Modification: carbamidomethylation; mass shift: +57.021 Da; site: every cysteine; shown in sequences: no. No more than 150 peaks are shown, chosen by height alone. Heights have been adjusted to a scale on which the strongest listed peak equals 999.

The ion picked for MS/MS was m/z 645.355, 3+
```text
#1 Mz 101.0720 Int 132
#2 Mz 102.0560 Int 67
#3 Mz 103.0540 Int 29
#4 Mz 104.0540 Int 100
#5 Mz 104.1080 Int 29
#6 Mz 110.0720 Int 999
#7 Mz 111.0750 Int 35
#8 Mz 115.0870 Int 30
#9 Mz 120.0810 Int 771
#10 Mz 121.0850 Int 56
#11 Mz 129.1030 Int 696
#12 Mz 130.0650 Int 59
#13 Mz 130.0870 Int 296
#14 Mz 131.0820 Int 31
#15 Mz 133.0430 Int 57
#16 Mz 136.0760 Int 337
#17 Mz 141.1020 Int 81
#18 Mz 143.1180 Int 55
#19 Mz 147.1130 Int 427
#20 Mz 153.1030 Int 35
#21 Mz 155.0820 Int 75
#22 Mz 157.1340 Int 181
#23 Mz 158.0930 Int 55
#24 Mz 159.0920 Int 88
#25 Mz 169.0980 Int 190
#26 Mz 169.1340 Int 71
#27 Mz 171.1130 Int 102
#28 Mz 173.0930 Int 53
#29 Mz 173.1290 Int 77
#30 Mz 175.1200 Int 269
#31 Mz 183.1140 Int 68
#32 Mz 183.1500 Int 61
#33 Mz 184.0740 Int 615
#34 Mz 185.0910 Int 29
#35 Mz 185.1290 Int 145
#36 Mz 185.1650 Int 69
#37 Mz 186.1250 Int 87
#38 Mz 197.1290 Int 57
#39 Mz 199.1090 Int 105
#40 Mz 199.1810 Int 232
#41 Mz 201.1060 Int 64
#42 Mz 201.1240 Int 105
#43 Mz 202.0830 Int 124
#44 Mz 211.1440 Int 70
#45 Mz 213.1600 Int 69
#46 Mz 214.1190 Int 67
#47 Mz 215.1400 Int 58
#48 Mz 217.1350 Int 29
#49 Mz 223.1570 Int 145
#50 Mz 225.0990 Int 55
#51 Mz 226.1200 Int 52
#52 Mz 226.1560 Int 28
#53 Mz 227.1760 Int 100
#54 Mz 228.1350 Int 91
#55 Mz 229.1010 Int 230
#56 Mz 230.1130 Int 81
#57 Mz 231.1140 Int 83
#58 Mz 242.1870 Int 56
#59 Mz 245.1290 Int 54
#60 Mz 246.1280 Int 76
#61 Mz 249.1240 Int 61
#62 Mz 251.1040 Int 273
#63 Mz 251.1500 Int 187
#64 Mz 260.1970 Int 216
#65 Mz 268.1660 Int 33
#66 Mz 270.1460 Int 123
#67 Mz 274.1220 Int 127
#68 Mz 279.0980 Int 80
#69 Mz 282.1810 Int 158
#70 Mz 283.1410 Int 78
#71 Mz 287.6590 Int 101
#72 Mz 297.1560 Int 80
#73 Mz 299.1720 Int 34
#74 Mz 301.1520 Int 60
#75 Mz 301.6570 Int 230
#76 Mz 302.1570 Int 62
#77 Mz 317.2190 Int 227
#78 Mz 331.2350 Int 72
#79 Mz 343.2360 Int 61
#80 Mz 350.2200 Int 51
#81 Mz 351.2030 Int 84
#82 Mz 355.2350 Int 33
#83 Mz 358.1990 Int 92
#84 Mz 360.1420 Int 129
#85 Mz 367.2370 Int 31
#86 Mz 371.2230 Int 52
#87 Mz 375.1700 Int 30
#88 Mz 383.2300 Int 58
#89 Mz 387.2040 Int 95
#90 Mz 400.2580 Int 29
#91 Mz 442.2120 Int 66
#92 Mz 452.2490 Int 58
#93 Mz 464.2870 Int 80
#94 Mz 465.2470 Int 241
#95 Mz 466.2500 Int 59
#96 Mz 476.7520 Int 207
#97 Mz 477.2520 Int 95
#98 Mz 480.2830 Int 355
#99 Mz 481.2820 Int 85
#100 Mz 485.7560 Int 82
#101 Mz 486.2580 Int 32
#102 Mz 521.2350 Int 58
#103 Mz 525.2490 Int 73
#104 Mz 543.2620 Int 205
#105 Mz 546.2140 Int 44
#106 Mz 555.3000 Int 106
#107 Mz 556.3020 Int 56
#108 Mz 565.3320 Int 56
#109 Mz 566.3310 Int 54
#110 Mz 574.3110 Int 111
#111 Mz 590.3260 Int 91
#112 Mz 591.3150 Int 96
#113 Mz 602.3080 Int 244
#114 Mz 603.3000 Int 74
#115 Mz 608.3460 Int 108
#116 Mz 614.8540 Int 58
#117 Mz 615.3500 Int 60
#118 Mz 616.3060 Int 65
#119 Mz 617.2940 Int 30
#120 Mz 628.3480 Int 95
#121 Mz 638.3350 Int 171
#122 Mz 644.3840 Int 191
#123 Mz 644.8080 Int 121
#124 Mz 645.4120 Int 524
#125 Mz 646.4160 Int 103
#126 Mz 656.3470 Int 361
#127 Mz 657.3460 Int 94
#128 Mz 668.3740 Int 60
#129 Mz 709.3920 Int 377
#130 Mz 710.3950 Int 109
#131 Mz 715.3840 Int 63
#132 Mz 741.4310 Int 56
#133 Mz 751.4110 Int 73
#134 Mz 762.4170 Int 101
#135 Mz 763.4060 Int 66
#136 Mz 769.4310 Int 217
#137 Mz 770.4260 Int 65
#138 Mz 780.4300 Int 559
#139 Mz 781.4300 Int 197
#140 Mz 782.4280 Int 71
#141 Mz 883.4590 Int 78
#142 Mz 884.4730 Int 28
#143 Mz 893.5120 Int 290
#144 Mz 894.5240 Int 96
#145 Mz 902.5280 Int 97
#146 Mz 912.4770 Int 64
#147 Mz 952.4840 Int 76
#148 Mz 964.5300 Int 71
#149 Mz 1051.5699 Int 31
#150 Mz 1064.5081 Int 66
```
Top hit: TPALCLINSAIATQYGLK, probability 99%
Modifications: only the fixed ones
Formula: C86H144N22O26S
Monoisotopic mass: 1933.0343 Da
Protein match: Chromatin remodeling complex subunit (NCU08840, Q7S8X5)
Location: 165-182
Taxon: Neurospora crassa
Observed mass: 1933.043 Da
Order not shown by the fragments: T1-P2, S9-A10
Ions assigned: y1 147.11, y2 260.20, y3 317.22, y4 480.28, y5 608.35, y6 709.39, y7 780.43, y8 893.51, y10 1051.57, b2 199.11, b3 270.15, b4 383.23, b5 543.26, b6 656.35, b7 769.43, y1-18 129.10, y1-17 130.09, y2-18 242.19, y5-17 591.32, y7-18 762.42, y7-17 763.41, y11-18(2+) 574.31, b5-18 525.25, b6-18 638.34, b7-18 751.41, b9-18 952.48, a2 171.11, a4 355.24, a6 628.35, a7 741.43, int PAL 282.18, int ATQ-18 283.14, int ATQ 301.15, int PALC 442.21, int PALCL 555.30, imm. Q 101.07, imm. C(cam) 133.04, imm. Y 136.08, y4 isotope 481.28, int PALCL isotope 556.30, b6 isotope 657.35, y6 isotope 710.40, y7 isotope 781.43, y7 2nd isotope 782.43

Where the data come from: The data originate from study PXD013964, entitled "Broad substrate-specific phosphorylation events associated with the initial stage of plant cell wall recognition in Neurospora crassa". The sample is from Neurospora crassa. Conditions of this sample: strain: FGSC 2489; genotype: wild type; medium: Vogel's salts, pre-grown on 2% sucrose; treatment: D-xylose; dose: 2 mM; time: 2 minute. Peptides were generated by digestion with trypsin. What were the spectra measured on? Q Exactive.